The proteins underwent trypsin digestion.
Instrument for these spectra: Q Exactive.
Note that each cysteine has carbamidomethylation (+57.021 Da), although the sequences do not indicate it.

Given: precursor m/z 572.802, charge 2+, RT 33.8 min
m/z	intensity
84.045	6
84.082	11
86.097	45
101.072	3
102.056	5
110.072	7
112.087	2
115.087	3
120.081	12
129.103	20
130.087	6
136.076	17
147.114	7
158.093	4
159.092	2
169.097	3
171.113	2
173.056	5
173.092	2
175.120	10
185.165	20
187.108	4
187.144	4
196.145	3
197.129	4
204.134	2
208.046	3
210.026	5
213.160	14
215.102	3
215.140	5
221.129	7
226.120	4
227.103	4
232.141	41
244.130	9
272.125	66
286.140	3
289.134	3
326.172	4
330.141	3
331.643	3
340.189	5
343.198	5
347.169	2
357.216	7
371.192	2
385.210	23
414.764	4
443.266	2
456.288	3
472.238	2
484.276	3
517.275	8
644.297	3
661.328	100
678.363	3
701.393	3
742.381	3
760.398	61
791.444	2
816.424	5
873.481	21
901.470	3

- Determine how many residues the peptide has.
  The peptide is 12 residues long.

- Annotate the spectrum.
  175.120: y1; 232.141: y2; 347.169: y3; 517.275: y5; 661.328: y7; 760.398: y8; 873.481: y9; 173.056: b2; 272.125: b3; 385.210: b4; 484.276: b5; 158.093: y1-NH3; 330.141: y3-NH3; 644.297: y7-NH3; 742.381: y8-H2O; 244.130: a3; 357.216: a4; 169.097: internal VS-H2O; 171.113: internal GL; 185.165: internal VL-CO; 187.108: internal VS; 213.160: internal VL; 215.102: internal DV; 286.140: internal GLD; 86.097: L/I immonium; 112.087: R-NH3 immonium

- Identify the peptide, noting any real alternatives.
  {"GDVLVSGGLDGR": "confident, 99%"}

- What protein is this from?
  Anaphase-promoting complex subunit 4 WD40 domain-containing protein (FUG_LOCUS187945, A0A2H3G3A5, Gibberella zeae), residues 147 to 158.

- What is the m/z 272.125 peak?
  The peak at m/z 272.125 is the ion b3, which here means the first 3 residues (GDV), charge 1+.

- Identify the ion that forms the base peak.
  m/z 661.328: y7, the last 7 residues (SGGLDGR), charge 1+.